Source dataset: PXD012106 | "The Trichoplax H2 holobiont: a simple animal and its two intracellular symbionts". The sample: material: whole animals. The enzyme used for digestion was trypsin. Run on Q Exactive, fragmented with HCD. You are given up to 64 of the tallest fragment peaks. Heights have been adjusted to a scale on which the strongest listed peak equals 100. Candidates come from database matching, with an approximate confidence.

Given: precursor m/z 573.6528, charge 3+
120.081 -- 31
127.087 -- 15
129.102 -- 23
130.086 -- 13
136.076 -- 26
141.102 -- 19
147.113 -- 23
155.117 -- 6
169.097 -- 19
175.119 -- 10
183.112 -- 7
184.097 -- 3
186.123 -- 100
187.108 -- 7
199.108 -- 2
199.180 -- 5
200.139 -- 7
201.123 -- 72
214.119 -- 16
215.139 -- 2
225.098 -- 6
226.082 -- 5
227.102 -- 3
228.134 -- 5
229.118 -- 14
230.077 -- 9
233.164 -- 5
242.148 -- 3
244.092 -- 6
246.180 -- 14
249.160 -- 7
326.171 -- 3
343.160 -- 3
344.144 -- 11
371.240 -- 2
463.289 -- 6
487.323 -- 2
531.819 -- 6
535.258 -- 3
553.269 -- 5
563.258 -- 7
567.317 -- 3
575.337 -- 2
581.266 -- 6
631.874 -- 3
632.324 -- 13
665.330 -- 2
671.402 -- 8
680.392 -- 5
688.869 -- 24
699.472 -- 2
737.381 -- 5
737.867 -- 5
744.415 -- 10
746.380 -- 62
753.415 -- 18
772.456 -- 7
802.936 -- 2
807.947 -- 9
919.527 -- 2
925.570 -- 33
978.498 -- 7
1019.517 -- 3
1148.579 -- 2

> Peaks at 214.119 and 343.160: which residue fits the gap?
A gap of 129.041 fits glutamate (E), residue mass 129.043.

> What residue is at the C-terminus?
Lysine (K).

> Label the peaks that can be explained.
147.113 y1 +K
246.180 y2 +V
487.323 y4 +QI
699.472 y6 +VI
925.570 y8 +PE
463.289 y8(2+)
531.819 y9(2+) +H
575.337 y10(2+) +S
631.874 y11(2+) +L
753.415 y13(2+) +EN
214.119 b2 +NV
343.160 b3 +E
737.381 b13(2+)
129.102 y1-H2O
130.086 y1-NH3
680.392 y12-NH3(2+)
744.415 y13-H2O(2+)
186.123 a2
326.171 internal PEV

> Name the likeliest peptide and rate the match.
NVENLSHPEVIQIVK 99%

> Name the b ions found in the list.
b2, b3 and b13.

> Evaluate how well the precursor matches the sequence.
Calculation gives m/z 573.6527, hence an error of +0.2 ppm.

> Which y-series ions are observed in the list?
y1, y2, y4, y6, y8, y9, y10, y11 and y13.

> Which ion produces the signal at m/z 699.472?
The peak at m/z 699.472 comes from y6, that is, the last 6 residues (VIQIVK), charge 1+.